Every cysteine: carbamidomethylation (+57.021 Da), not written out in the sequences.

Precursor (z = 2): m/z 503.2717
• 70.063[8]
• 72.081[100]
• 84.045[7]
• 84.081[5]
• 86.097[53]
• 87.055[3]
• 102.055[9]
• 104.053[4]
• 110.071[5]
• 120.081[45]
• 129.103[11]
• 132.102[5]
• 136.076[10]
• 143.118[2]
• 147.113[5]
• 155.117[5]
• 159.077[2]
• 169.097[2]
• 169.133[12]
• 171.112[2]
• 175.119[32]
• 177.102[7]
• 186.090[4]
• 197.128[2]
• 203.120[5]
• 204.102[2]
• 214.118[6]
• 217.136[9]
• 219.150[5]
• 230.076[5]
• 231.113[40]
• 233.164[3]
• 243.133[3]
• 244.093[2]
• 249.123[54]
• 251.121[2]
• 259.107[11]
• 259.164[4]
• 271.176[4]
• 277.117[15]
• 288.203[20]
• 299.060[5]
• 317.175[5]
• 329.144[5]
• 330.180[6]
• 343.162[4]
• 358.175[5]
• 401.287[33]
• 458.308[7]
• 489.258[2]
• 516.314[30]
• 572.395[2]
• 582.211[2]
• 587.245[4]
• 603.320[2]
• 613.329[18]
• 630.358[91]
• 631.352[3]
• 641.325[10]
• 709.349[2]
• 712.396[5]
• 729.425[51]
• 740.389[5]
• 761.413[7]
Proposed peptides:
  EFVNDLLR | 0.99
PTMs: none
Calculated mass: 1004.5291 Da
Mass error: -0.2 ppm
Matched intensity: 73%
Protein match: Cwf15/Cwc15 cell cycle control protein (SMACR_06483, A0A8S8ZIW3)
Location: 258-265
Taxon: Sordaria macrospora
Stretches of unproven order: E1-F2
What each peak is: 72.081: immonium V | 84.045: immonium E-18 | 86.097: immonium L/I | 87.055: immonium N | 102.055: a1 | 120.081: immonium F | 175.119: y1 | 214.118: int VN | 230.076: int ND | 249.123: a2 | 259.107: b2-18 | 271.176: y2-17 | 277.117: b2 | 288.203: y2 | 329.144: int VND | 343.162: int NDL | 358.175: b3-18 | 401.287: y3 | 516.314: y4 | 587.245: b5-18 | 613.329: y5-17 | 630.358: y5 | 712.396: y6-17 | 729.425: y6

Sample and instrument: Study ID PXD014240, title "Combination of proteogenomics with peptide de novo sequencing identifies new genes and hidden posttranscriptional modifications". Origin (species): Sordaria macrospora. Digestion enzyme: trypsin.